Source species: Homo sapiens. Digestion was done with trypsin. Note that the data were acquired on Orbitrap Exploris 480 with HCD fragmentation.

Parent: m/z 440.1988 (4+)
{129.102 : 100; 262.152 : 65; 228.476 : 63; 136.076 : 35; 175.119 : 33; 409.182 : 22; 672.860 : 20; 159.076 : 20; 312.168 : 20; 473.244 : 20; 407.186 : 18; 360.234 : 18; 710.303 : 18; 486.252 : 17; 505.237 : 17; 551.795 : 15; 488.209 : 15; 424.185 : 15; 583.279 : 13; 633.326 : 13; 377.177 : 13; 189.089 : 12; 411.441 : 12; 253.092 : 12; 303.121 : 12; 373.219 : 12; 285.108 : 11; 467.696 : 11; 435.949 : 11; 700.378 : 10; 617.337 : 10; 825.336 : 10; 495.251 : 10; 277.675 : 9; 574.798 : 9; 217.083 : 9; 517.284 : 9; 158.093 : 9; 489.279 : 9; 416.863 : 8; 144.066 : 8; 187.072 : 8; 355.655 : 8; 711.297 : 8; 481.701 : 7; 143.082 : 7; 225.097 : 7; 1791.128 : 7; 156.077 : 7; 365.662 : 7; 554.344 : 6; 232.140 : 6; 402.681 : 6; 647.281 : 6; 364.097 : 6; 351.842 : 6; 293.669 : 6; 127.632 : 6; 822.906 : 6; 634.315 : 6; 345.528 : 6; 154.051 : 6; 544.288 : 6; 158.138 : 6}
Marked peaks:
mz,ion
175.119,y1 +R
262.152,y2 +S
377.177,y3 +D
189.089,y3++
505.237,y4 +Q
633.326,y5 +K
411.441,y12++++
253.092,b2 +DH
710.303,b5 +RDW
355.655,b5++
825.336,b6 +D
481.701,b7++ +H
158.093,y1-NH3
488.209,y4-NH3
225.097,a2
435.949,p-NH3++++
136.076,imm Y
Proposed peptide: DHRDWDHYKQDSR (prob. 99%)
Formula: C74H104N26O25
Calculated monoisotopic mass: 1756.7666 Da
Precursor mass error: -0.3 ppm
Share of listed intensity explained: 32%
Backbone bonds with an ion: 10 of 12
Protein match: Chromodomain-helicase-DNA-binding protein 1 (CHD1, O14646)
Position in protein: 1584-1596
Species: Homo sapiens
Measured neutral mass: 1756.766 Da
Order not shown by the fragments: R3-W5